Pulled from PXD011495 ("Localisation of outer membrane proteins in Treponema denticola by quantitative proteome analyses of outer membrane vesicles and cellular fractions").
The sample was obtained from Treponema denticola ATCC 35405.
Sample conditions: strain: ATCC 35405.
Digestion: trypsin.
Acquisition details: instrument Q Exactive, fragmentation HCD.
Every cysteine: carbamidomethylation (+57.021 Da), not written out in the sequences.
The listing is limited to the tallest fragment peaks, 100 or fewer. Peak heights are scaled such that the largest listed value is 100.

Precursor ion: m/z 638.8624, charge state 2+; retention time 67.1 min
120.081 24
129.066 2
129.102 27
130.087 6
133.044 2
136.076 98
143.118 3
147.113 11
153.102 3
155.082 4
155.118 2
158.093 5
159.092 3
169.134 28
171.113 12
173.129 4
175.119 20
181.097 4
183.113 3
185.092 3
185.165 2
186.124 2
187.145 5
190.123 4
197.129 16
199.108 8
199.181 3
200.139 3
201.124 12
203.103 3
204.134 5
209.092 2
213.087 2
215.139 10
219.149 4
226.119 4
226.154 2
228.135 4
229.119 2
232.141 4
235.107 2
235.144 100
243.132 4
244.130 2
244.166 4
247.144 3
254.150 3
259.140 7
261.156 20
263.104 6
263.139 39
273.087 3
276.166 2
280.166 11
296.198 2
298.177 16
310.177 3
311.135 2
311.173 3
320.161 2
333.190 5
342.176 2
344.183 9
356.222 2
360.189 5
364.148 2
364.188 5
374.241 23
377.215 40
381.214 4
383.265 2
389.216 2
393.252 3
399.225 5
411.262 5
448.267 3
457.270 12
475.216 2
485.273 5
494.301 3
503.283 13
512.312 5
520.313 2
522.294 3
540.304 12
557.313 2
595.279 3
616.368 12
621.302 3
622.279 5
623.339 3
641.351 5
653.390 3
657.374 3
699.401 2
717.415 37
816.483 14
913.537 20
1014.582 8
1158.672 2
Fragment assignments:
147.113 → y1 +K
204.134 → y2 +G
261.156 → y3 +G
374.241 → y4 +L
503.283 → y5 +E
616.368 → y6 +L
717.415 → y7 +T
816.483 → y8 +V
913.537 → y9 +P
457.270 → y9 2+
1014.582 → y10 +T
263.139 → b2 +YV
364.188 → b3 +T
129.102 → y1-H2O
130.087 → y1-NH3
186.124 → y2-H2O
244.130 → y3-NH3
485.273 → y5-H2O
699.401 → y7-H2O
448.267 → y9-H2O 2+
235.144 → a2
143.118 → internal LG-CO
169.134 → internal PV-CO
171.113 → internal LG
173.129 → internal VT-CO
181.097 → internal TP-H2O
183.113 → internal VT-H2O
187.145 → internal TL-CO
197.129 → internal PV
199.108 → internal TP
201.124 → internal VT
215.139 → internal TL
228.135 → internal LGG
243.132 → internal LE
280.166 → internal VTP-H2O
298.177 → internal VTP
344.183 → internal TLE
399.225 → internal TPVT
411.262 → internal PVTL
540.304 → internal PVTLE
653.390 → internal PVTLEL
136.076 → imm Y
Best hit: YVTPVTLELGGK
How sure: near certain
PTMs: none
Elemental formula: C59H97N13O18
Share of listed intensity explained: 72%
Backbone bonds with an ion: 10 of 11
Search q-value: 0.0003
Source protein: Aldehyde dehydrogenase (TDE_2512, Q73JU9)
Location: 204-215
Organism: Treponema denticola
Precursor neutral mass: 1275.710 Da
Stretches of unproven order: Y1-V2